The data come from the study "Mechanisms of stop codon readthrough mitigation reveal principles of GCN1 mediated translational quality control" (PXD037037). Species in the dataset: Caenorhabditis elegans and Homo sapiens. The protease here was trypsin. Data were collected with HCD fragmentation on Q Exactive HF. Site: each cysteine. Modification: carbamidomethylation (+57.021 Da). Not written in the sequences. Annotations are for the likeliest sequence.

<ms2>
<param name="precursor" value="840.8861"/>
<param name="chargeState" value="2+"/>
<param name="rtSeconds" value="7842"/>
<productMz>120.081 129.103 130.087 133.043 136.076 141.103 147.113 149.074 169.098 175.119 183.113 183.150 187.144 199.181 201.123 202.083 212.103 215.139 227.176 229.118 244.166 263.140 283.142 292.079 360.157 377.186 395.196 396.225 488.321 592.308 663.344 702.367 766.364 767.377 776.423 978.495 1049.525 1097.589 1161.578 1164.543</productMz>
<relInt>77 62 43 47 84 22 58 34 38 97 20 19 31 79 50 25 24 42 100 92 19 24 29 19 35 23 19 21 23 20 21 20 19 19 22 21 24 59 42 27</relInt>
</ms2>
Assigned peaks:
mz,ion
147.11,y1 +K
395.20,y3 +TM[Oxidation]
766.36,y6 +LEE
1161.58,y10
229.12,b2 +ID
360.16,b3 +M
129.10,y1-H2O
130.09,y1-NH3
377.19,y3-H2O
702.37,y6-CH4SO
1097.59,y10-CH4SO
201.12,a2
283.14,internal PAN
396.23,internal PANI
133.04,immonium C(cam)
Candidates:
- IDMCPANILEETM[Oxidation]K | strong
Chemical formula: C69H117N17O25S3
Backbone bonds with an ion: 6 of 13
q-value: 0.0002
Protein: GTP-binding protein cgp-1 (cgp-1, Q18905)
Position in protein: 290-303
Observed mass: 1679.758 Da
Residues whose order the peaks leave open: I1-D2, P5-I8, L9-E11, T12-M13